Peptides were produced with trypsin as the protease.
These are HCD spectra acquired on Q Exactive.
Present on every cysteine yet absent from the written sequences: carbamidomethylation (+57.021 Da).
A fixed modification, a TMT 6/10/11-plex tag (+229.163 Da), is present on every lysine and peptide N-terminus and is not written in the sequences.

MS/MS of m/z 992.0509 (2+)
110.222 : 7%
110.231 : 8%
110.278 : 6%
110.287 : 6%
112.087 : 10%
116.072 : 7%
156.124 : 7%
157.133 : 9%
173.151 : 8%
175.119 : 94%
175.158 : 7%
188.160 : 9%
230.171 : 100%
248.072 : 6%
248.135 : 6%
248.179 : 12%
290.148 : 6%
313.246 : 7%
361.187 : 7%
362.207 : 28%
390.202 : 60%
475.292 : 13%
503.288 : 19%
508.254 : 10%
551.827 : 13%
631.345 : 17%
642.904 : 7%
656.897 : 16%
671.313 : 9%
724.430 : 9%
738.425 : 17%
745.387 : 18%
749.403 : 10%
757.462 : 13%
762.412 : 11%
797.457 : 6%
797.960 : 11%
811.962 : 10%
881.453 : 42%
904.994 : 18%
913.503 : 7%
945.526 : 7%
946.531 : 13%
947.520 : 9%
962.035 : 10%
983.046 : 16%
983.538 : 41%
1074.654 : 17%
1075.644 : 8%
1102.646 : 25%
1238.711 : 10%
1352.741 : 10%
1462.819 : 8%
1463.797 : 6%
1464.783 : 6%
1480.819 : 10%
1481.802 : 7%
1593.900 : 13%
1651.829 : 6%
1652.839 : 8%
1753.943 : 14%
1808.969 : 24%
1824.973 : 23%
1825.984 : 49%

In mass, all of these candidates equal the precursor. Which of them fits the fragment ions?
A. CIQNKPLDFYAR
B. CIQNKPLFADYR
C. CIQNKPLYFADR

C (CIQNKPLYFADR).

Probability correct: 0.99
Fragment assignments: 112.087 imm(R-17), 175.119 y1, 230.171 tag ion, 290.148 y2, 361.187 y3, 362.207 a1, 390.202 b1, 475.292 a2, 503.288 b2, 508.254 y4, 631.345 b3, 656.897 b7(2+), 671.313 y5, 738.425 b8(2+), 745.387 b4, 797.457 y11(2+), 797.960 y11(2+) isotope, 811.962 b9(2+), 881.453 y7, 904.994 b11(2+), 983.046 precursor-18(2+), 983.538 precursor-17(2+), 1074.654 a5, 1102.646 b5, 1238.711 y8, 1352.741 y9, 1462.819 y10-18, 1463.797 y10-17, 1480.819 y10, 1593.900 y11, 1808.969 b11